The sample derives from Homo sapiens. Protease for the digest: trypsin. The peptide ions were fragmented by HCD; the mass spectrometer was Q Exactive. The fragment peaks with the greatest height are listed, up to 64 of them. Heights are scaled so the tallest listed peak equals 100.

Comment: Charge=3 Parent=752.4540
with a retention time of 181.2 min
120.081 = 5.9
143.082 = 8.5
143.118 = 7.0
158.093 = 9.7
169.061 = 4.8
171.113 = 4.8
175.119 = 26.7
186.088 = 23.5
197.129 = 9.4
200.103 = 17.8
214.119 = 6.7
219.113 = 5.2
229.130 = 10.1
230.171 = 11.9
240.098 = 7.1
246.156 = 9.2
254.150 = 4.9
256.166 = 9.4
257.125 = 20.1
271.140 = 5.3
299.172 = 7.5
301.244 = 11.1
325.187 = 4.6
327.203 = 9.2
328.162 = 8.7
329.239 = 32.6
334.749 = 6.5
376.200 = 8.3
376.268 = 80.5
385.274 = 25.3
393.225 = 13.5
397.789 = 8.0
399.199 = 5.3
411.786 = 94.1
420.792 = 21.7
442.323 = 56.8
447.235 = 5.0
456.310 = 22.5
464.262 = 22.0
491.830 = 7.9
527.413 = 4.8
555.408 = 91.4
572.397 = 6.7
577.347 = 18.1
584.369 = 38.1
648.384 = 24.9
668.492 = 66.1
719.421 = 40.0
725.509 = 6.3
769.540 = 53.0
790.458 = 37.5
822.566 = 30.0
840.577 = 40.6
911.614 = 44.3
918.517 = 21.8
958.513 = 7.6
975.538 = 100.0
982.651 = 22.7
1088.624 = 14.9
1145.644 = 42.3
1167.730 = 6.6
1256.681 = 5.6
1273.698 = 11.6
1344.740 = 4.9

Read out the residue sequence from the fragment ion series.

The precursor appears at m/z 752.4540 with charge 3+; its neutral mass is 2254.340 Da.

y ladder from the C-terminus, baseline water + proton = 19.018:
y1 175.119: +156.101 = R
y2 246.156: +71.037 = A
y3 393.225: +147.069 = F
y4 464.262: +71.037 = A
y5 577.347: +113.085 = L/I
y6 648.384: +71.037 = A
y7 719.421: +71.037 = A
y8 790.458: +71.037 = A
y9 918.517: +128.059 = Q
y10 975.538: +57.021 = G
y11 1088.624: +113.086 = L/I
y12 1145.644: +57.020 = G
y13 1273.698: +128.054 = Q
y14 1344.740: +71.042 = A
How far from the last y ion to MH+? 910.61 = an open gap

In the b series, reading runs from the N-terminus and begins at a proton (1.007):
b1 329.239: +328.232 = V with the terminal +229.16
b2 442.323: +113.084 = L/I
b3 555.408: +113.085 = L/I
b4 668.492: +113.084 = L/I
b5 769.540: +101.048 = T
b6 840.577: +71.037 = A
b7 911.614: +71.037 = A
b8 982.651: +71.037 = A
b10 1167.730: +185.079 = a mass that would fit A + N, or G + Q

The matched sequence, [TMT6plex]-VIILTAAAQGIGQAAALAFAR, has a theoretical mass of 2254.336 Da. The masses do not tell L from I, so that choice is not read from the ladders.

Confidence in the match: 99%
Explained peaks: 975.538 y10, 555.408 b3, 668.492 b4, 442.323 b2, 769.540 b5, 911.614 b7, 1145.644 y12, 840.577 b6, 719.421 y7, 790.458 y8, 329.239 b1, 822.566 b6-18, 175.119 y1, 648.384 y6, 186.088 int(QG), 982.651 b8, 464.262 y4, 918.517 y9, 257.125 int(AQG), 577.347 y5, 200.103 int(AQ), 1088.624 y11, 393.225 y3, 230.171 whole tag, 1273.698 y13, 301.244 a1, 229.130 y2-17, 158.093 y1-17, 256.166 int(AAL), 246.156 y2, 327.203 int(AAAL), 328.162 int(AAQG), 143.082 int(AA), 376.200 y3-17, 958.513 y10-17, 299.172 int(QGI), 143.118 int(GI-28), 214.119 int(AAA), 1167.730 b10, 120.081 imm(F), 1256.681 y13-17, 271.140 int(AAQ), 219.113 int(AF), 447.235 y4-17, 1344.740 y14, 527.413 a3, 171.113 int(GI)